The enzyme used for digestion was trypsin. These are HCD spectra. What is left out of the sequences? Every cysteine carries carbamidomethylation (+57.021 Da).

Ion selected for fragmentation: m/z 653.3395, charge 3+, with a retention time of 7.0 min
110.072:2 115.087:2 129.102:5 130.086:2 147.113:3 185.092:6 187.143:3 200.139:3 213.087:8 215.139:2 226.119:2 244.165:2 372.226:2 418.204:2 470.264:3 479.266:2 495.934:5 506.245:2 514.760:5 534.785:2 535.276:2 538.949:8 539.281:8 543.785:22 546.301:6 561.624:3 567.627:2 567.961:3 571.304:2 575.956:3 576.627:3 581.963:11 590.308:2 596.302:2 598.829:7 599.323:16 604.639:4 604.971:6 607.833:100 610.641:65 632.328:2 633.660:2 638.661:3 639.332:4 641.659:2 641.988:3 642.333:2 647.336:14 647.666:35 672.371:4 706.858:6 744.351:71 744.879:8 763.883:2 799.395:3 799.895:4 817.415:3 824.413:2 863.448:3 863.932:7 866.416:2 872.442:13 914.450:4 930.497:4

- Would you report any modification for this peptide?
  No reportable modification.

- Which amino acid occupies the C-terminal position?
  Lysine, i.e. K.

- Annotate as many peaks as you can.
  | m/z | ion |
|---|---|
| 147.113 | y1 +K |
| 546.301 | y4 +NRE |
| 817.415 | y7 +AAE |
| 930.497 | y8 +I |
| 607.833 | y10(2+) +QR |
| 538.949 | y13(3+) +ERD |
| 872.442 | y14(2+) +E |
| 581.963 | y14(3+) |
| 215.139 | b2 +LT |
| 744.351 | b6 |
| 514.760 | b8(2+) +QR |
| 571.304 | b9(2+) +I |
| 642.333 | b11(2+) +AA |
| 706.858 | b12(2+) +E |
| 763.883 | b13(2+) +N |
| 129.102 | y1-18 |
| 130.086 | y1-17 |
| 799.395 | y7-18 |
| 598.829 | y10-18(2+) |
| 599.323 | y10-17(2+) |
| 863.932 | y14-17(2+) |
| 914.450 | y15-17(2+) |
| 506.245 | b8-17(2+) |
| 187.143 | a2 |
| 647.336 | p-18(3+) |
| 647.666 | p-17(3+) |
| 539.281 | y13(3+)+i |

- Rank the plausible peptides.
  LTEERDQRIAAENREK (0.99)